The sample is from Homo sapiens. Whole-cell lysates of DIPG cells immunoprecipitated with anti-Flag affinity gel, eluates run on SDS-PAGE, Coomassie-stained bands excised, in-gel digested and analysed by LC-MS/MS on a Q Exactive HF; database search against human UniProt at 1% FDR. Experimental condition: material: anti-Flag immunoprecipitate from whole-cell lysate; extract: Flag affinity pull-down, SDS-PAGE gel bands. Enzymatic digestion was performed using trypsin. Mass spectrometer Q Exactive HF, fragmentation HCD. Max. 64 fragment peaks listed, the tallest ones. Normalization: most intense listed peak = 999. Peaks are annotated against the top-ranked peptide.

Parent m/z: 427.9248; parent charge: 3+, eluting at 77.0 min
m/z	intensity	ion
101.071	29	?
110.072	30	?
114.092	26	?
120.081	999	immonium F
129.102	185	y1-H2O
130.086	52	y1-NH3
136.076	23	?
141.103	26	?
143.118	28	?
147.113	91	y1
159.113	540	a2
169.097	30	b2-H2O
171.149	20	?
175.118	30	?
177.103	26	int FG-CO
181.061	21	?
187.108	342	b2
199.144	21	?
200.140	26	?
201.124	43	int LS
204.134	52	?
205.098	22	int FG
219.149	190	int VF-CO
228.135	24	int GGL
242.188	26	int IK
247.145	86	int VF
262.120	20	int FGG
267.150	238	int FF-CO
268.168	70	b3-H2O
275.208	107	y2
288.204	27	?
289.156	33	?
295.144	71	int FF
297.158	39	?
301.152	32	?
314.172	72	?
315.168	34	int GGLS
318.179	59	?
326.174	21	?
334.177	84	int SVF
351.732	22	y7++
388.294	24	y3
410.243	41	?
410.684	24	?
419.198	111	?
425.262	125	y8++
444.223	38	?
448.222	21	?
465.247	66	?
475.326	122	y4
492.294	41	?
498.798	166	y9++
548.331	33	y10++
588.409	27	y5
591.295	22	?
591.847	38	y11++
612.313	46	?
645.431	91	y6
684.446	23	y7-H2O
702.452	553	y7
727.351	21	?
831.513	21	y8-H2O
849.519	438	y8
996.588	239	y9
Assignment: VSVFFGGLSIKK (99%)
Precursor mass error: +2.6 ppm | Bonds covered: 11 of 11 | Source protein: ATP-dependent RNA helicase DDX39A (DDX39A, O00148) | Order taken from the database: none